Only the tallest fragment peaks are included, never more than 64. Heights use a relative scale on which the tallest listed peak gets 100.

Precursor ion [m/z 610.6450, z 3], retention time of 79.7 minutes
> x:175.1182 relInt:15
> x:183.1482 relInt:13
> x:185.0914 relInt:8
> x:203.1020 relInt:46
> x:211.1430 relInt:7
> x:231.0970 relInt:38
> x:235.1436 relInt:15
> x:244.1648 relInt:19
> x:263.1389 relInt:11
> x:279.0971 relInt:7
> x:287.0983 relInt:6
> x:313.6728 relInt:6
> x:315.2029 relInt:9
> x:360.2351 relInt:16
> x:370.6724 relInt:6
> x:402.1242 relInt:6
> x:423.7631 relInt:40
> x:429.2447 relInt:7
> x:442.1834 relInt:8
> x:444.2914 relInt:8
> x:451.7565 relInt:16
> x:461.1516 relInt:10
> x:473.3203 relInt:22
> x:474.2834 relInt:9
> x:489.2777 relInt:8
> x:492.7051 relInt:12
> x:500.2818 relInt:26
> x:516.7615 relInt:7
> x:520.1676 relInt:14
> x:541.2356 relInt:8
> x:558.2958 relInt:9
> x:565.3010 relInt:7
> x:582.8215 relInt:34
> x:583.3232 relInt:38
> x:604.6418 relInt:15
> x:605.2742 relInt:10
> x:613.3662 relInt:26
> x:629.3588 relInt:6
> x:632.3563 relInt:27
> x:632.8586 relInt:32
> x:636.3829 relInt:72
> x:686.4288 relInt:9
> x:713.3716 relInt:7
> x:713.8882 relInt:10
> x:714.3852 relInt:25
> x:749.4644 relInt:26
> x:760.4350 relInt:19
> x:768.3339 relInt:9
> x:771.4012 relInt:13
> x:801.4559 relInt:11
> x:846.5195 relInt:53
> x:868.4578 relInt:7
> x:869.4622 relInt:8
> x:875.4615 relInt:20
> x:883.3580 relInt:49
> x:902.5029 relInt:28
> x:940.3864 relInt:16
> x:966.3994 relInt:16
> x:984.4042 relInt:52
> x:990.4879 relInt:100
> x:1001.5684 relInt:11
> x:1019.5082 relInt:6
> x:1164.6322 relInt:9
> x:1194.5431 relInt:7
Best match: AFRDDYDTPIYLGKR
Reliability: secure
Alternative assignments: none
Formula: C83H124N22O25; Calculated monoisotopic mass: 1828.9108 Da; Precursor mass error: +1.3 ppm; Backbone bonds with an ion: 9 of 14; Source protein: Glutamate synthase (NADPH/NADH) small chain (gltA, A0A3E2VRQ3); Residues: 267-281; Species: Enterocloster citroniae; Precursor neutral mass: 1828.913 Da; Residues the ladder does not order: A1-D5, G13-K14
Fragment ions: 175.1182 is y1, 360.2351 is y3, 473.3203 is y4, 636.3829 is y5, 749.4644 is y6, 846.5195 is y7, 423.7631 is y7^2, 474.2834 is y8^2, 605.2742 is b5, 768.3339 is b6, 883.3580 is b7, 442.1834 is b7^2, 984.4042 is b8, 492.7051 is b8^2, 541.2356 is b9^2, 1194.5431 is b10, 966.3994 is b8-H2O, 604.6418 is precursor-H2O^3

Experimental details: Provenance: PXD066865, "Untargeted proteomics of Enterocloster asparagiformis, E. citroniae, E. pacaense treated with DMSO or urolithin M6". Sample conditions: material: cell lysate; treatment: vehicle (DMSO); time: 4 h. Enzyme used for proteolysis: trypsin. The instrument was Orbitrap Fusion.